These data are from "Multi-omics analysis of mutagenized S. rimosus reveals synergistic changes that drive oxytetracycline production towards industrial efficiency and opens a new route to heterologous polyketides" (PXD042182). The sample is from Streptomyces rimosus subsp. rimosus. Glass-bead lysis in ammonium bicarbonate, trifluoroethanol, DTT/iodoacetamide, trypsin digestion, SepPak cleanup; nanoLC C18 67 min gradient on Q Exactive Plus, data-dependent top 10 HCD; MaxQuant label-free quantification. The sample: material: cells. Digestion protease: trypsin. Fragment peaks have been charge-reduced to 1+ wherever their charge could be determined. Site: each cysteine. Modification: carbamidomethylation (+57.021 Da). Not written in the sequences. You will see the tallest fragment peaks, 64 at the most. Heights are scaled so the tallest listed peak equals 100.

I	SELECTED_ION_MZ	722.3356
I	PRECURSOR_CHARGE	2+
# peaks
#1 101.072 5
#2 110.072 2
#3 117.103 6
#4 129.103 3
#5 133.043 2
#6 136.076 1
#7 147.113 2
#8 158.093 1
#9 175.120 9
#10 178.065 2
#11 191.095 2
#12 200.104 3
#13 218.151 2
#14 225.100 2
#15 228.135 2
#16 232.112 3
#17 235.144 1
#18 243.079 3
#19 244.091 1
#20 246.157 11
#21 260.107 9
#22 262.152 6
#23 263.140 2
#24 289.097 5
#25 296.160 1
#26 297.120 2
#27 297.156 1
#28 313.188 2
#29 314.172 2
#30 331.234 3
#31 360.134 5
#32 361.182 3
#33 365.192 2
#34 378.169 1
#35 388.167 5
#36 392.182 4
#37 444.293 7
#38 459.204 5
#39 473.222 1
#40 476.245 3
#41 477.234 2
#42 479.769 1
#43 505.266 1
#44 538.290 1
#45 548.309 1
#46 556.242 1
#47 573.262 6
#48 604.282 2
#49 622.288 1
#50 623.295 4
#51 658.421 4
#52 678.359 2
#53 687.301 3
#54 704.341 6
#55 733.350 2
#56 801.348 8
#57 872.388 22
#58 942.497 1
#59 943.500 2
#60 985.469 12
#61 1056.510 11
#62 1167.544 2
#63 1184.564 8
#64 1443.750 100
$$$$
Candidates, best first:
- VCQAIANNPDDAR | 99%
PTMs: only the fixed ones; Calculated monoisotopic mass: 1442.6572 Da; Precursor error: -0.4 ppm; Intensity explained: 40%; Bonds covered: 10 of 12; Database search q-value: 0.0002; Taxon: Streptomyces rimosus; Observed mass: 1442.657 Da; Order taken from the database: V1-C2, P9-D10
Annotated peaks:
101.072	imm Q
133.043	imm C(cam)
158.093	y1-NH3
175.120	y1
232.112	a2
246.157	y2
260.107	b2
313.188	internal QAI
360.134	internal CQA
361.182	y3
388.167	b3
459.204	b4
473.222	internal CQAI
556.242	y5-NH3
573.262	y5
687.301	y6
801.348	y7
872.388	y8
985.469	y9
1056.510	y10
1167.544	y11-NH3
1184.564	y11